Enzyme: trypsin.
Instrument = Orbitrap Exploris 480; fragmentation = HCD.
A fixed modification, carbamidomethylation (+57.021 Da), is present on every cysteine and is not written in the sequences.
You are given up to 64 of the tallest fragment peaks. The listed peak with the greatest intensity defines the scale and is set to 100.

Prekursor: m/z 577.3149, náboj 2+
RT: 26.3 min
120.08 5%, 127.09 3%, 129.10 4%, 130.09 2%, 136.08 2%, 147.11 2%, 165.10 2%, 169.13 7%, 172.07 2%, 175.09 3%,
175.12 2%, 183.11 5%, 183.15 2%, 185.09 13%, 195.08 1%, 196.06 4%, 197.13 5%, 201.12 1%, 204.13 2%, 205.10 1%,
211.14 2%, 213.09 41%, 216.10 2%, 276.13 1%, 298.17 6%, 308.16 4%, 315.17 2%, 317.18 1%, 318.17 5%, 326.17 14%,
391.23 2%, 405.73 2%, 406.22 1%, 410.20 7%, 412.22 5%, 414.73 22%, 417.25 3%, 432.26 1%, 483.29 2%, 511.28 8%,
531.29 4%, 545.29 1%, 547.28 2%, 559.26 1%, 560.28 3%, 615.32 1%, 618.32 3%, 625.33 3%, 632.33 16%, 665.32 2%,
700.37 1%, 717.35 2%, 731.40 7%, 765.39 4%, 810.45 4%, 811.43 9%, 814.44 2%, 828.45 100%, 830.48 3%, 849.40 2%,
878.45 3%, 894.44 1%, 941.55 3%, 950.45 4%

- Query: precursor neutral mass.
  By the relation M = (m/z − 1.00728) × 2, M is 1152.615 Da.

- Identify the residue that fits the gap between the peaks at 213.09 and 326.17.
  The gap is 113.08, which matches leucine or isoleucine (L/I), residue mass 113.08.

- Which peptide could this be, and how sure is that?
  DPIPVTNVNGK
Confidence: 0.99

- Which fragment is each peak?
  147.11 y1 +K | 204.13 y2 +G | 318.17 y3 +N | 417.25 y4 +V | 531.29 y5 +N | 632.33 y6 +T | 731.40 y7 +V | 828.45 y8 +P | 414.73 y8(2+) | 941.55 y9 +I | 213.09 b2 +DP | 326.17 b3 +I | 129.10 y1-H2O | 130.09 y1-NH3 | 615.32 y6-NH3 | 810.45 y8-H2O | 811.43 y8-NH3 | 405.73 y8-H2O(2+) | 406.22 y8-NH3(2+) | 511.28 y10-NH3(2+) | 195.08 b2-H2O | 308.16 b3-H2O | 185.09 a2 | 298.17 a3 | 169.13 internal-PV-CO | 172.07 internal-NG | 183.11 internal-VT-H2O | 183.15 internal-PI-CO | 197.13 internal-PV | 201.12 internal-VT | 211.14 internal-PI | 216.10 internal-TN | 315.17 internal-VTN | 412.22 internal-PVTN | 625.33 internal-PVTNVN

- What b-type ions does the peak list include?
  b2 and b3.

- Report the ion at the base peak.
  m/z 828.45 is identified as y8, representing the last 8 residues (PVTNVNGK), charge 1+.